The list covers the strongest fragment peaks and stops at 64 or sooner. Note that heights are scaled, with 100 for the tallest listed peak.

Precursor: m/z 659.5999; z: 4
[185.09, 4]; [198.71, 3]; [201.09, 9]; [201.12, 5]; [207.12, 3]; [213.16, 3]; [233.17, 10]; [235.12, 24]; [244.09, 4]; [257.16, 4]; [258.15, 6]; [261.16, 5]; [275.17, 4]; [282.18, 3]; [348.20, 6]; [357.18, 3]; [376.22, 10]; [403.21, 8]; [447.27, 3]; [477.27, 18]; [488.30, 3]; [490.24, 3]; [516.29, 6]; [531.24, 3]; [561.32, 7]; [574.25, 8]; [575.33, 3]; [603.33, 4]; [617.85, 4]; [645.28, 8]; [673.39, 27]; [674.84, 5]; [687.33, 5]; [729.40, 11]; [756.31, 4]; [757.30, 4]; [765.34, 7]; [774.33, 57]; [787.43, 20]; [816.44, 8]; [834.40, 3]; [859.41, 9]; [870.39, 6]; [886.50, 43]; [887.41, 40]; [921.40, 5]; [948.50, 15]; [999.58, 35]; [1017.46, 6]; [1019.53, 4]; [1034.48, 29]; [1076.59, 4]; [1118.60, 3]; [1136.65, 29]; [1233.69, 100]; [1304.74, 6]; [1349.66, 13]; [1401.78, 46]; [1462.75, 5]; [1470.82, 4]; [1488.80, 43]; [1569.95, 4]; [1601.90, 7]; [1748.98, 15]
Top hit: AESDKNEIFLSPAPHIVNPVTTQK (confidence 99%)
Calculated mass: 2634.3653 Da
Share of listed intensity explained: 79%
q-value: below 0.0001
Neutral mass: 2634.370 Da
Labelled peaks: 275.17 is y2 | 376.22 is y3 | 477.27 is y4 | 673.39 is y6 | 787.43 is y7 | 886.50 is y8 | 999.58 is y9 | 1136.65 is y10 | 1233.69 is y11 | 1304.74 is y12 | 1401.78 is y13 | 1601.90 is y15 | 1748.98 is y16 | 201.09 is b2 | 531.24 is b5 | 645.28 is b6 | 774.33 is b7 | 887.41 is b8 | 1034.48 is b9 | 257.16 is y2-H2O | 258.15 is y2-NH3 | 1470.82 is y14-H2O | 756.31 is b7-H2O | 757.30 is b7-NH3 | 870.39 is b8-NH3 | 1017.46 is b9-NH3 | 859.41 is a8 | 185.09 is internal SP | 201.12 is internal LS | 207.12 is internal PH-CO | 213.16 is internal IV | 233.17 is internal IF-CO | 235.12 is internal PH | 244.09 is internal NE | 261.16 is internal IF | 348.20 is internal PHI | 357.18 is internal NEI | 403.21 is internal PAPH | 447.27 is internal PHIV | 516.29 is internal PAPHI | 561.32 is internal PHIVN

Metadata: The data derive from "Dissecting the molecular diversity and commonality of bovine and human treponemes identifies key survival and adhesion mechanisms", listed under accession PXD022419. Conditions of this sample: organism: Treponema phagedenis; material: cell pellet. enzyme=trypsin. Acquired on Q Exactive.